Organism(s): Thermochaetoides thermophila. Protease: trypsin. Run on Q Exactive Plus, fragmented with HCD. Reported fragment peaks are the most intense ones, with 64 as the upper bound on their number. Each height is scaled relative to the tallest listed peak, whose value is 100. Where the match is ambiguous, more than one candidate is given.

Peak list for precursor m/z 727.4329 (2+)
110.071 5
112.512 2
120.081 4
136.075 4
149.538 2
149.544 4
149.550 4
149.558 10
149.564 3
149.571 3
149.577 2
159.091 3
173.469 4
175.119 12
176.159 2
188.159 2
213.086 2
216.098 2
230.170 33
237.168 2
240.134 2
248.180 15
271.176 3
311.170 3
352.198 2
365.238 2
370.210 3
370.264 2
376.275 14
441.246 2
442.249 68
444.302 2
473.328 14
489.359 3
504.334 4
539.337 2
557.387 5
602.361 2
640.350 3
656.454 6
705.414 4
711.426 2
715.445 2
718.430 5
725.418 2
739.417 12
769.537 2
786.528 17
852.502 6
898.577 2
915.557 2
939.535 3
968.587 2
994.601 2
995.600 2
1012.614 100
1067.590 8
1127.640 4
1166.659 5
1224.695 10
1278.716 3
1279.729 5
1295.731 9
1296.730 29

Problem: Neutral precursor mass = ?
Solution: (m/z − 1.00728) × 2 = 1452.851 Da.

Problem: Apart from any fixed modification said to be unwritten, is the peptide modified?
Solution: Yes. Modification(s): a TMT 6/10/11-plex tag on the N-terminus.

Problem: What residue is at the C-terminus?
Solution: It is arginine (R).

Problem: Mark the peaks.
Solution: 175.12 [y1], 213.09 [internal DP], 216.10 [internal SQ], 230.17 [intact tag], 271.18 [y2-17], 442.25 [b2], 602.36 [y5], 640.35 [b4], 711.43 [a5], 715.45 [y6], 718.43 [p-18^2], 739.42 [b5], 852.50 [b6], 915.56 [y8], 939.54 [b7], 994.60 [y9-18], 1012.61 [y9], 1067.59 [b8], 1127.64 [y10], 1166.66 [b9]

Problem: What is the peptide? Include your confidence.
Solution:
1) [TMT6plex]-PDPTVISQVIR	99%

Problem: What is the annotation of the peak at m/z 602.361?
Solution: You are looking at y5 at m/z 602.361, which corresponds to the last 5 residues (SQVIR), charge 1+.

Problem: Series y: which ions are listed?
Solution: y1, y5, y6, y8, y9 and y10.